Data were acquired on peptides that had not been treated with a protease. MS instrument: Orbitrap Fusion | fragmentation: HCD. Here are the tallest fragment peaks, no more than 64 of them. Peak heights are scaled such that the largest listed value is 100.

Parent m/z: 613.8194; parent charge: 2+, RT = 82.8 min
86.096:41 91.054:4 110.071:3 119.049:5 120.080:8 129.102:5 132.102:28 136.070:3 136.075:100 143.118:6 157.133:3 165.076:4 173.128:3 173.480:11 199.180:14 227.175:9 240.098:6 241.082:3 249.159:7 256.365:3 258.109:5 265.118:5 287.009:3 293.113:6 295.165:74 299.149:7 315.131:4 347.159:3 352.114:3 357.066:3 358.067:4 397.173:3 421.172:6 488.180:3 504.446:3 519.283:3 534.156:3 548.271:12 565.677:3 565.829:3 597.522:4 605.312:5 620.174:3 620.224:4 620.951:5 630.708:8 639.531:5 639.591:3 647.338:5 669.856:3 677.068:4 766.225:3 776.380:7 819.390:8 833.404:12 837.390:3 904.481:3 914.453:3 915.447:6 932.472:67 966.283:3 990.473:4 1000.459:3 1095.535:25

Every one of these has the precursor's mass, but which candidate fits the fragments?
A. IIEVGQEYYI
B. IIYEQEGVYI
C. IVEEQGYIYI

The answer is B.

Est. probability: 0.99
Peak annotations: y1+ = 132.102 | y2+ = 295.165 | y7+ = 837.390 | y8+ = 1000.459 | b2+ = 227.175 | b4+ = 519.283 | b5+ = 647.338 | b6+ = 776.380 | b7+ = 833.404 | b8+ = 932.472 | b9+ = 1095.535 | y7-H2O+ = 819.390 | b8-H2O+ = 914.453 | b8-NH3+ = 915.447 | a2+ = 199.180 | a8+ = 904.481 | internal EQ-H2O = 240.098 | internal EQ = 258.109 | internal YE-CO = 265.118 | internal YE = 293.113 | internal QEG = 315.131 | internal YEQ = 421.172 | imm(L/I) = 86.096 | imm(Y) = 136.075